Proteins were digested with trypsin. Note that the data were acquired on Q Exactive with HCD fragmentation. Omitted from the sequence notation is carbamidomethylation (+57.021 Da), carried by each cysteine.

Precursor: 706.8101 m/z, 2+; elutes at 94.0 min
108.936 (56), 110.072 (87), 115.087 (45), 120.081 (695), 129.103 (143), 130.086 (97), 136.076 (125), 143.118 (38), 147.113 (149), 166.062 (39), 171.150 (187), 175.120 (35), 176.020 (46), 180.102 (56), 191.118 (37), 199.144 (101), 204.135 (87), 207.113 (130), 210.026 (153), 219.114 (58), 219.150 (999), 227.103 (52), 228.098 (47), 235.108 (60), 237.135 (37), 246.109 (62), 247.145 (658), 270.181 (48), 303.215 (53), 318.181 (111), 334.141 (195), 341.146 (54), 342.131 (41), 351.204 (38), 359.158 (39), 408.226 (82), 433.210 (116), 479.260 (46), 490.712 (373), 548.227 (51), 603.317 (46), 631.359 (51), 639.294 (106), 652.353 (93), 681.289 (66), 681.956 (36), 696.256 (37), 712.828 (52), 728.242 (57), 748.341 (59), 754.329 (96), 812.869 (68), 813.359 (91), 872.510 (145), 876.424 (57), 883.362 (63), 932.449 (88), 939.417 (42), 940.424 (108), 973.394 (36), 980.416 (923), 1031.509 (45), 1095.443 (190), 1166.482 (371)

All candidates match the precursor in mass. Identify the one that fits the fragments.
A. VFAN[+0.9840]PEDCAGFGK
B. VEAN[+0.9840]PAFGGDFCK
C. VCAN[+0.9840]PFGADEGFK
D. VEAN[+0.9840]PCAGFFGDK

A, peptide VFAN[+0.9840]PEDCAGFGK.

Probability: 0.99
Fragment ions:
- 120.08: imm F
- 129.10: y(1)-H2O
- 130.09: y(1)-NH3
- 147.11: y(1)
- 191.12: FA-CO internal
- 204.14: y(2)
- 219.11: FA internal
- 219.15: a(2)
- 227.10: PE internal
- 247.15: b(2)
- 318.18: b(3)
- 334.14: FAN[+0.9840] internal
- 342.13: N[+0.9840]PE internal
- 351.20: y(3)
- 408.23: y(4)
- 433.21: b(4)
- 479.26: y(5)
- 490.71: y(9)(2+)
- 548.23: y(10)(2+)
- 639.29: y(6)
- 883.36: y(8)
- 980.42: y(9)
- 1095.44: y(10)
- 1166.48: y(11)